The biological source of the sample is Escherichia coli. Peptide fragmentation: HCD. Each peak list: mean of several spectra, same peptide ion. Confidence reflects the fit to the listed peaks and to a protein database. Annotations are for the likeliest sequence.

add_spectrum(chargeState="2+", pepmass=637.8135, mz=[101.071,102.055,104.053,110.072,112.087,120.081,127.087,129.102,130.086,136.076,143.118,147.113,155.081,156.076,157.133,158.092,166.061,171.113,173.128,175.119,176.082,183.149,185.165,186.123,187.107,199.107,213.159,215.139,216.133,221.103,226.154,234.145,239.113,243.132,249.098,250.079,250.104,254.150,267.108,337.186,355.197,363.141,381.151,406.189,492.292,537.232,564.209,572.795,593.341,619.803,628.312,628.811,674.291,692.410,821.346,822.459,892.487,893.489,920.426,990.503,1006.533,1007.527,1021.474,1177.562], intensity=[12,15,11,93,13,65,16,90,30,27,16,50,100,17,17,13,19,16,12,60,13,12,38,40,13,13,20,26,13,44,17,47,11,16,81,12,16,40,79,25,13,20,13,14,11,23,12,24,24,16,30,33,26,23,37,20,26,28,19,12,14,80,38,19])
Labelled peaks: 104.053: immonium M; 110.072: immonium H; 120.081: immonium F; 127.087: a2; 129.102: y1-H2O; 130.086: y1-NH3; 147.113: y1; 155.081: b2; 216.133: y2-H2O; 226.154: a3; 234.145: y2; 254.150: b3; 337.186: b4-H2O; 355.197: b4; 406.189: y4; 537.232: y5; 628.811: prec-H2O^2; 674.291: y6; 920.426: y8; 1021.474: y9; 1177.562: y11
First choice: PGVTVFHMGDSK (confident, 99%)
PTMs: none | Formula: C56H87N15O17S | Explained intensity: 42% | Taxon: Escherichia coli | Order not fixed by the main ion series: V5-F6, G9-D10